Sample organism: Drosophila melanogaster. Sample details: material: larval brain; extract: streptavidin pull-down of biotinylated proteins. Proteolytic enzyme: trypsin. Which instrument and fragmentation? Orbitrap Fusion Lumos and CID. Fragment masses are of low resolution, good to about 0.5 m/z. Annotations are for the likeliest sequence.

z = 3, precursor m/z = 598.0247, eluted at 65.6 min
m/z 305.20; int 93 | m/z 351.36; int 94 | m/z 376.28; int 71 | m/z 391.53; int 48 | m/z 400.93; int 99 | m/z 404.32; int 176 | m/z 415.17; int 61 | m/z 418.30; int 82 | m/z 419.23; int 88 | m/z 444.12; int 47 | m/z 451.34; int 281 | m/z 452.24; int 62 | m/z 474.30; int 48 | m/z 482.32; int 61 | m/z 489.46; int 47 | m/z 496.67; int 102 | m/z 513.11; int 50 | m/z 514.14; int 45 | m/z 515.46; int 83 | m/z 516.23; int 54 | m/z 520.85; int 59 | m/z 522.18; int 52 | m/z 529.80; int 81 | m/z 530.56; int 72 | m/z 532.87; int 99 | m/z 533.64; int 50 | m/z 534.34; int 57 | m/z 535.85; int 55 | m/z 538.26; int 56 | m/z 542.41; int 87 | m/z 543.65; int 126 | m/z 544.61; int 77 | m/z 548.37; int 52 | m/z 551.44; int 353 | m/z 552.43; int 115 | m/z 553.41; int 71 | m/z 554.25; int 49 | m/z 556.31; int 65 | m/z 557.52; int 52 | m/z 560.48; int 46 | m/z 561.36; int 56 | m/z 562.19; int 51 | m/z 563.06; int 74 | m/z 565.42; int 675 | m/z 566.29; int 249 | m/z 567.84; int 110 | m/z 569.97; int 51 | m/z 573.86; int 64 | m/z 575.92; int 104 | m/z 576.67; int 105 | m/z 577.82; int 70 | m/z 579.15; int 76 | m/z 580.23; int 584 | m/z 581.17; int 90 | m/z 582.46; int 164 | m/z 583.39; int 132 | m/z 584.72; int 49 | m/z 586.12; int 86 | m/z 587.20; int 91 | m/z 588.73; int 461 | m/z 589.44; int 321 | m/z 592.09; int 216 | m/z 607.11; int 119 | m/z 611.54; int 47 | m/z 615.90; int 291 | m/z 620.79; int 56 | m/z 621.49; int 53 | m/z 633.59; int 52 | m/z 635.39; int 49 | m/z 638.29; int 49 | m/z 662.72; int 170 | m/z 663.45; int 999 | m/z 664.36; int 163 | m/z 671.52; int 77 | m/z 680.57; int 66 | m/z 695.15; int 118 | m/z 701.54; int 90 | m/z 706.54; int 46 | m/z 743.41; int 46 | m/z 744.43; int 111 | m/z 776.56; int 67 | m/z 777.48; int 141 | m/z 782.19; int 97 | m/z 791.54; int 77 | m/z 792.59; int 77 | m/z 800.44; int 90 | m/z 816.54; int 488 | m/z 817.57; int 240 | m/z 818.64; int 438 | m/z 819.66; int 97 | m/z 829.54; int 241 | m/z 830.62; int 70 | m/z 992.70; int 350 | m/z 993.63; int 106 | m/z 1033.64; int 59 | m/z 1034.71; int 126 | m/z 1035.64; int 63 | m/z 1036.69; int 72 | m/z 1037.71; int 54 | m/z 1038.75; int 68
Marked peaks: [(451.34, "y1"), (663.45, "y3"), (800.44, "y4"), (400.93, "y4^2"), (482.32, "y5^2"), (695.15, "y9^2"), (404.32, "b1"), (701.54, "b4"), (829.54, "b5"), (992.70, "b6"), (565.42, "b7^2"), (548.37, "y2-H2O"), (376.28, "a1"), (489.46, "a2"), (560.48, "a3"), (592.09, "precursor-H2O^3"), (452.24, "y1 13C"), (664.36, "y3 13C"), (830.62, "b5 13C"), (993.63, "b6 13C")]
Candidate sequences:
- (+304.21)-VLALQYHPDK(+304.21) - 0.99
Mods: a TMTpro tag on the N-terminus and a TMTpro tag on K10; Formula: C71[13C]14H136N16[15N]4O21; Precursor mass error: -1.0 ppm; Matched intensity: 31%; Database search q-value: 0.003